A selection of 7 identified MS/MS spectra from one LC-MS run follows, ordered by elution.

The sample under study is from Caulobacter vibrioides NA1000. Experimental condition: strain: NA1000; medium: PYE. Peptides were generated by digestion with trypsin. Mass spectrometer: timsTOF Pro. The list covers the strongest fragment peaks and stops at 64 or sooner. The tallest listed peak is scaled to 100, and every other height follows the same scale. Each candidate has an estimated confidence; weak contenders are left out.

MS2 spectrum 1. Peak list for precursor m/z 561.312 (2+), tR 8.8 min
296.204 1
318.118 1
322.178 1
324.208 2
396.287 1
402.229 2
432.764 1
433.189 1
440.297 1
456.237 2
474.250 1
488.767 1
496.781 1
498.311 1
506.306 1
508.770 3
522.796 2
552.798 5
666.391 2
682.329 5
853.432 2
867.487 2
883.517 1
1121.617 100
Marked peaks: 324.208 [b3-NH3] | 402.229 [b7^2] | 440.297 [b4] | 456.237 [y4] | 474.250 [b9^2] | 552.798 [precursor-NH3^2] | 666.391 [b6] | 682.329 [y6] | 1121.617 [precursor]
Likeliest peptide: LRAVPEHSGR (90%)
Bonds covered: 4 of 9
Protein match: Ferrichrome-iron receptor (CCNA_01856, A0A0H3C999)
Measured neutral mass: 1120.609 Da
Residues whose order the peaks leave open: L1-V4, P5-E6, S8-G9

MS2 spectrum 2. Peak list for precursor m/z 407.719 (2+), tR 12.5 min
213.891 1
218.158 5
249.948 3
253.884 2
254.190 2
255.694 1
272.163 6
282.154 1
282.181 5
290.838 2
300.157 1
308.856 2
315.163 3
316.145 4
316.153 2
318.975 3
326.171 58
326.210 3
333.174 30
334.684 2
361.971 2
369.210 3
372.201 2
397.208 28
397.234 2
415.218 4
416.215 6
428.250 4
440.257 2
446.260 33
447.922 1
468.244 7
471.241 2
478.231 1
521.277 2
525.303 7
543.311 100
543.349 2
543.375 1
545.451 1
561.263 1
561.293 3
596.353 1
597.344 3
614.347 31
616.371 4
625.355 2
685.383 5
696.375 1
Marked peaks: 272.163 [y5^2] | 282.181 [internal APL] | 315.163 [y3-H2O] | 316.153 [y3-NH3] | 326.171 [internal PLD] | 333.174 [y3] | 334.684 [y7-NH3^2] | 397.208 [internal APLD] | 428.250 [y4-H2O] | 446.260 [y4] | 525.303 [y5-H2O] | 543.311 [y5] | 614.347 [y6] | 685.383 [y7]
Likeliest peptide: EAAPLDAK (99%)
Bonds covered: 5 of 7
Protein match: TonB-dependent receptor (CCNA_00138, A0A0H3C625)
Measured neutral mass: 813.423 Da
Residues whose order the peaks leave open: D6-K8

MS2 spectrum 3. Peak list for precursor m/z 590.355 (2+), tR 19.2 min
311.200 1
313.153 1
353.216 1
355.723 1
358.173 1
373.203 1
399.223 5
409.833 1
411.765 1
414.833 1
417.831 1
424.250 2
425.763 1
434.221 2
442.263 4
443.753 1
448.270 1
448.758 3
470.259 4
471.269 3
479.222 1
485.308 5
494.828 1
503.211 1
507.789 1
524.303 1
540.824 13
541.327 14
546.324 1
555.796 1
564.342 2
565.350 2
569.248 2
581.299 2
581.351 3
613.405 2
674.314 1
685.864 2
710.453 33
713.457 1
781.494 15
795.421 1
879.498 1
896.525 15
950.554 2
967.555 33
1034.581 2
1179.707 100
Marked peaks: 399.223 [b4] | 442.263 [a5] | 448.758 [y9^2] | 470.259 [b5] | 485.308 [y5] | 540.824 [y11^2] | 541.327 [y11^2 13C] | 581.351 [precursor-H2O^2] | 613.405 [y6] | 710.453 [y7] | 781.494 [y8] | 879.498 [y9-NH3] | 896.525 [y9] | 967.555 [y10] | 1179.707 [precursor]
Likeliest peptide: VLADAPKPAGLK (99%)
Bonds covered: 7 of 11
Protein match: Thiol:disulfide interchange protein DsbD (CCNA_00217, A0A0H3C693)
Measured neutral mass: 1178.695 Da
Residues whose order the peaks leave open: P8-K12

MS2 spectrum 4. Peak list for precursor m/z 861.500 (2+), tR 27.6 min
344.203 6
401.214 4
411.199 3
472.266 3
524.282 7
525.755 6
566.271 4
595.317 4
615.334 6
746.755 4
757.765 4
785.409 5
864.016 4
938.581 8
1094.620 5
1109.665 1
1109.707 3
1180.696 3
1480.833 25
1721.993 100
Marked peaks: 524.282 [b5-H2O] | 595.317 [b6-H2O] | 785.409 [b8] | 1094.620 [b11] | 1109.665 [y10] | 1180.696 [y11] | 1480.833 [y14]
Likeliest peptide: LQTQAATAPLVLDKPR (90%)
Bonds covered: 5 of 15
Protein match: LPS export ABC transporter periplasmic protein LptC (CCNA_01226, A0A0H3C7M2)
Measured neutral mass: 1720.985 Da
Residues whose order the peaks leave open: L1-Q2, T3-A5, T7-A8, P9-V11, L12-R16

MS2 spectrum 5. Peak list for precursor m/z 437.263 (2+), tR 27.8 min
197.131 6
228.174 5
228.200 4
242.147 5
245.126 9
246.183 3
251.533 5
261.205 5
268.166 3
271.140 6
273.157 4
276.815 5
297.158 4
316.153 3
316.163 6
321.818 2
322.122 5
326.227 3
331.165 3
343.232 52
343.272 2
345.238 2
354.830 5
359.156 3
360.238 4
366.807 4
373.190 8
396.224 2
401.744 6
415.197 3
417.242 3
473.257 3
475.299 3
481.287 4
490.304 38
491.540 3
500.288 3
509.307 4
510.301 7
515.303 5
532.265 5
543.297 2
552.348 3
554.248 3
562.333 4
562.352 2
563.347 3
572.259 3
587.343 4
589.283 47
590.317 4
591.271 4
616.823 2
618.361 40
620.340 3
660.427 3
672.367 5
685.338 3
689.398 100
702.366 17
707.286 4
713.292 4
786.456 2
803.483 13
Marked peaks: 228.174 [a3] | 245.126 [internal FP] | 246.183 [y2] | 316.163 [internal AFP] | 343.232 [y3] | 373.190 [internal GAFP] | 401.744 [y8^2] | 490.304 [y4] | 618.361 [y6] | 672.367 [y7-NH3] | 689.398 [y7]
Likeliest peptide: ALAGAFPVK (99%)
Bonds covered: 6 of 8
Protein match: TonB-dependent receptor (CCNA_00615, A0A0H3C5V2)
Measured neutral mass: 872.511 Da
Residues whose order the peaks leave open: G4-A5, V8-K9

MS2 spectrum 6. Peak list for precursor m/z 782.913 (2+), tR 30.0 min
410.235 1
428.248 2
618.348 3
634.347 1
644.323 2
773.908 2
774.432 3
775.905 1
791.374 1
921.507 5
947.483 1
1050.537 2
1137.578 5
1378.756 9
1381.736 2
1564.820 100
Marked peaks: 410.235 [b4-H2O] | 428.248 [b4] | 618.348 [y6] | 644.323 [b6] | 773.908 [precursor-H2O^2] | 774.432 [y8] | 921.507 [y9] | 947.483 [b9] | 1050.537 [y10] | 1137.578 [y11] | 1378.756 [y13] | 1564.820 [precursor]
Likeliest peptide: GELKSEFGVELTGAK (90%)
Bonds covered: 6 of 14
Protein match: Stalk-specific protein X (stpX, A0A0H3C927)
Measured neutral mass: 1563.811 Da
Residues whose order the peaks leave open: G1-E2, L3-K4, G8-V9, E10-K15

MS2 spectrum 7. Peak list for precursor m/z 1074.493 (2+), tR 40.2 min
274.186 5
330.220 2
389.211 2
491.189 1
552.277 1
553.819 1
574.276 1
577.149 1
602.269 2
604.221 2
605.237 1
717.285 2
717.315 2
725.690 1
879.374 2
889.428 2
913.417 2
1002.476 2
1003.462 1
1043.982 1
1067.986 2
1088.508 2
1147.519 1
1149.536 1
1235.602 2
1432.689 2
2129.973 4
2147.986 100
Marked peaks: 274.186 [y2] | 389.211 [y3] | 552.277 [y4] | 574.276 [a6] | 602.269 [b6] | 717.315 [b7] | 879.374 [y15-H2O^2] | 913.417 [b9] | 1088.508 [y9] | 1147.519 [b11] | 2147.986 [precursor]
Likeliest peptide: ITGTNDDPVFSSFNTYDVR (90%)
Bonds covered: 8 of 18
Protein match: TonB-dependent receptor (CCNA_03096, A0A0H3CC95)
Measured neutral mass: 2146.971 Da
Residues whose order the peaks leave open: I1-D6, P8-V9, S12-T15, V18-R19